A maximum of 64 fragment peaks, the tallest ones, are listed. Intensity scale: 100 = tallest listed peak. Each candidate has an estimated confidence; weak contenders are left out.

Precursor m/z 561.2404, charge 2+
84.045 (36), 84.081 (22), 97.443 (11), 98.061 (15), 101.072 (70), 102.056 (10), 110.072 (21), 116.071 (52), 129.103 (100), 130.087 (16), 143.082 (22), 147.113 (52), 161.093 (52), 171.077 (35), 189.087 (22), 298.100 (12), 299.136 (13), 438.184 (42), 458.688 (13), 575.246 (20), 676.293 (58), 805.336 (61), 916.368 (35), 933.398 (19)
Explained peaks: 129.103 = y_1-H2O | 101.072 = imm Q | 805.336 = y_6 | 676.293 = y_5 | 161.093 = a_2 | 147.113 = y_1 | 438.184 = y_3 | 84.045 = imm E-H2O | 171.077 = b_2-H2O | 916.368 = y_7-NH3 | 189.087 = b_2 | 84.081 = imm K-NH3 | 110.072 = imm H | 575.246 = y_4 | 933.398 = y_7 | 130.087 = y_1-NH3 | 299.136 = b_3-H2O | 458.688 = y_7-NH3++ | 298.100 = internal HC[Carbamidomethyl] | 102.056 = imm E
Peptide call: STQETHC[Carbamidomethyl]MK
Est. probability: 99%
Modifications: carbamidomethylation on C7
Chemical formula: C43H72N14O17S2
Theoretical neutral mass: 1120.4641 Da
Intensity explained: 88%
Bonds covered: 6 of 8
Protein match: E3 ubiquitin-protein ligase TRIM21 (Trim21, Q62191)
Residues: 90-98
Measured neutral mass: 1120.466 Da
Order not fixed by the main ion series: S1-T2, C7-M8

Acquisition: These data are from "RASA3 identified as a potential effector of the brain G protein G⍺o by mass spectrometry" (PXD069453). The sample was prepared from Mus musculus. Experimental condition: material: whole brain lysate immunoprecipitate; treatment: anti-Gαo IP, GTPγS; dose: 100 µM nucleotide; extract: gel plug in-gel tryptic digest. Digestion enzyme: trypsin. The measurements were made on Q Exactive Plus.